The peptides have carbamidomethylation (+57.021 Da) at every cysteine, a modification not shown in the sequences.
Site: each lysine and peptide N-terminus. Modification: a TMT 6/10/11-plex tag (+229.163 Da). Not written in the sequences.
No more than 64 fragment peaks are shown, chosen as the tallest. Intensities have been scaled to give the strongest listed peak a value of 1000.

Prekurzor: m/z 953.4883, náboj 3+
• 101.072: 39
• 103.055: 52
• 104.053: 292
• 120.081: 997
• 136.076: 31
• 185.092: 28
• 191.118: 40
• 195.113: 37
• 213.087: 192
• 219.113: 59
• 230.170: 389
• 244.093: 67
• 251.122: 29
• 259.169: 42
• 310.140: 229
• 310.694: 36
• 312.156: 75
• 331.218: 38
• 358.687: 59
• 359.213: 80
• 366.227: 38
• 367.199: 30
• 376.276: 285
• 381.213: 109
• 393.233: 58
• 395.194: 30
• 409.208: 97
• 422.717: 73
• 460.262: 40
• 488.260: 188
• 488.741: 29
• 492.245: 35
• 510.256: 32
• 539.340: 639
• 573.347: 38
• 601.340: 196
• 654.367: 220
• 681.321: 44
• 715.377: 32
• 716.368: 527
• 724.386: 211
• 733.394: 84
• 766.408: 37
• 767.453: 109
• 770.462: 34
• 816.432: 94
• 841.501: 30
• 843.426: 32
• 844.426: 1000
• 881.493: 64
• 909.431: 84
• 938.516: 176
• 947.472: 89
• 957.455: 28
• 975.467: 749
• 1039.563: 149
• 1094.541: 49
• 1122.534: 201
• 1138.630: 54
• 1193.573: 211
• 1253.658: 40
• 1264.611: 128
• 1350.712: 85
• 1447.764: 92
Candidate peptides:
- EEIDQMFAAFPPDVTGNLDYK: very high
PTMs: only the fixed ones
Calculated monoisotopic mass: 2857.4250 Da
Intensity explained: 90%
Bonds covered: 20 of 20
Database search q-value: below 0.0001
Organism: Mus musculus
Measured neutral mass: 2857.443 Da
Residues whose order the peaks leave open: none
Fragment assignments:
y1 +K: 376.276
y2 +Y: 539.340
y3 +D: 654.367
y4 +L: 767.453
y5 +N: 881.493
y6 +G: 938.516
y7 +T: 1039.563
y8 +V: 1138.630
y9 +D: 1253.658
y10 +P: 1350.712
y11 +P: 1447.764
y11^2: 724.386
b1 +E: 359.213
b2 +E: 488.260
b3 +I: 601.340
b4 +D: 716.368
b5 +Q: 844.426
b6 +M: 975.467
b7 +F: 1122.534
b8 +A: 1193.573
b9 +A: 1264.611
y11-H2O^2: 715.377
b6-H2O: 957.455
a1: 331.218
a2: 460.262
a3: 573.347
a5: 816.432
a7: 1094.541
prec-H2O^3: 947.472
internal PD-CO: 185.092
internal FA-CO: 191.118
internal PP: 195.113
internal PD: 213.087
internal FA: 219.113
internal DQ: 244.093
internal PPD: 310.140
internal PDV: 312.156
internal PPDV: 409.208
internal PPDVT: 510.256
Imm-Q: 101.072
Imm-M: 104.053
Imm-F: 120.081
Imm-Y: 136.076
intact tag: 230.170

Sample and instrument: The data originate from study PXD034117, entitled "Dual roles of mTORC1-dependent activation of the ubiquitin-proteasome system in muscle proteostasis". Material from Mus musculus was analysed. Digest: trypsin. MS/MS acquired on Q Exactive HF.